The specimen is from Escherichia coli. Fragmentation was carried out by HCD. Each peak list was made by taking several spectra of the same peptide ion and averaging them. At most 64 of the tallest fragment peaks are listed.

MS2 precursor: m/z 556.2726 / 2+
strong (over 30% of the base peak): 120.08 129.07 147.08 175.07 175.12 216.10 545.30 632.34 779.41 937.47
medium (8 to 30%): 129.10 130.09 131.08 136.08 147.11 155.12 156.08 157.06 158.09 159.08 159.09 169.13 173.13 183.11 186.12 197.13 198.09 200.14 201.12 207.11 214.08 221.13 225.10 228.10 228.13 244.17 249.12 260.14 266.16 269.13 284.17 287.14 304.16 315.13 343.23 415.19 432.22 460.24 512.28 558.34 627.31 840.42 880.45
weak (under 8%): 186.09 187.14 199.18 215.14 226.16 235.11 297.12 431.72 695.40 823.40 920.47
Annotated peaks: 175.12: y1; 304.16: y2; 432.22: y3; 545.30: y4; 632.34: y5; 779.41: y6; 880.45: y7; 937.47: y8; 175.07: b2; 158.09: y1-17; 287.14: y2-17; 415.19: y3-17; 431.72: y7-18^2; 460.24: y8-18^2; 157.06: b2-18; 214.08: b3-18; 315.13: b4-18; 147.08: a2; 131.08: int GT-28; 159.08: int GT; 173.13: int SL-28; 183.11: int SL-18; 201.12: int SL; 207.11: int FS-28; 221.13: int TF-28; 235.11: int FS; 249.12: int TF; 120.08: imm. F
Leading candidate: SSGTFSLQER (99%)
Modifications: none; Formula: C46H74N14O18; Monoisotopic mass: 1110.5306 Da; Matched intensity: 58%; Backbone bonds with an ion: 8 of 9